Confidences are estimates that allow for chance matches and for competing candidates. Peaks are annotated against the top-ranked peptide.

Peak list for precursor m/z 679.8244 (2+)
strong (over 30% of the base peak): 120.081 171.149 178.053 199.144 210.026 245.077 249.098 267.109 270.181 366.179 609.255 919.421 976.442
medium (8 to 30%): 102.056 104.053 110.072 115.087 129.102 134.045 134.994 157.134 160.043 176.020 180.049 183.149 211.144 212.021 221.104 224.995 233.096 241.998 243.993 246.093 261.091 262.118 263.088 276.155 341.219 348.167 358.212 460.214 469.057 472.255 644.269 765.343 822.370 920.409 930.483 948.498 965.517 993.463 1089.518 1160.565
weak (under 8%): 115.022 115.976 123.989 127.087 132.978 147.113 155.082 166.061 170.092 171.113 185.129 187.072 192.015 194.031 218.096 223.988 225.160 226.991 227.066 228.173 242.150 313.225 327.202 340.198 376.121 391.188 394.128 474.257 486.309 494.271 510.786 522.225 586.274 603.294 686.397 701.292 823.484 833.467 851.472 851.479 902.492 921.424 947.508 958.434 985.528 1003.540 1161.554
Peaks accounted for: a1 102.056, Imm-M 104.053, Imm-H 110.072, Imm-F 120.081, y1 134.045, y2-18 245.077, b2-18 249.098, y2 263.088, b2 267.109, b3-18 348.167, PLF internal 358.212, b3 366.179, y3-18 376.121, y3 394.128, PLFN internal 472.255, b8-18(2+) 474.257, KPLF internal 486.309, b4 494.271, PLFNM internal 603.294, b6-18 686.397, a7 823.484, b7-18 833.467, b7 851.479, b8-18 947.508, b8-17 948.498, b8 965.517, y8-17 976.442, y8 993.463
Best hit: EHVKPLFNMED
Certainty: secure, 99%
Elemental formula: C60H91N15O19S
Monoisotopic mass: 1357.6336 Da
Precursor mass error: +0.4 ppm
Explained intensity: 35%
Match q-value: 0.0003
Peptide ends: one end was not made by the enzyme

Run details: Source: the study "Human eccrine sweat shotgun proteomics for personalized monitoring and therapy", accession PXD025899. Taxon: Homo sapiens. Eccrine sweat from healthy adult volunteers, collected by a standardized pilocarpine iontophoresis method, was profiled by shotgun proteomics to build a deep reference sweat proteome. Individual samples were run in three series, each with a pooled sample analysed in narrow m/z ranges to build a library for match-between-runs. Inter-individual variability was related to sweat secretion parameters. Protease for the digest: trypsin. Recorded on Q Exactive Plus. Fragment m/z values are singly charged equivalents where a charge could be assigned, and as recorded otherwise.